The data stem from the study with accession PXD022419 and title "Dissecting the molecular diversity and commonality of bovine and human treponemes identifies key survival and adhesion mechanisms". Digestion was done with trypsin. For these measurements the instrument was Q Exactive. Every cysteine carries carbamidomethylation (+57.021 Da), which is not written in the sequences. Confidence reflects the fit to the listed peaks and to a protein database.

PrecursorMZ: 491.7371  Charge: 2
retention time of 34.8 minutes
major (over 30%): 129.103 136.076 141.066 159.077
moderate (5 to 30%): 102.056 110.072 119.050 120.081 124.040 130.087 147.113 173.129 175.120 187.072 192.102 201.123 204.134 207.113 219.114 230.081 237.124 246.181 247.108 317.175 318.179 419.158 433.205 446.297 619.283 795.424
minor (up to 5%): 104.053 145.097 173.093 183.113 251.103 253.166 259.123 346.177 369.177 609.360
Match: YTVWDNGK [99%]
Molecular formula: C45H63N11O14 | Calculated mass: 981.4556 Da | Precursor mass error: +4.1 ppm | Explained intensity: 44% | Bond coverage: 5 of 7 | From protein: Uncharacterized protein (HMPREF9195_01140, A0AA87NM04) | Observed mass: 981.460 Da | Order not shown by the fragments: Y1-V3
Fragment assignments:
  129.10 y1-H2O
  130.09 y1-NH3
  136.08 imm. Y
  147.11 y1
  204.13 y2
  237.12 a2
  247.11 b2-H2O
  318.18 y3
  346.18 b3-H2O
  433.21 y4
  619.28 y5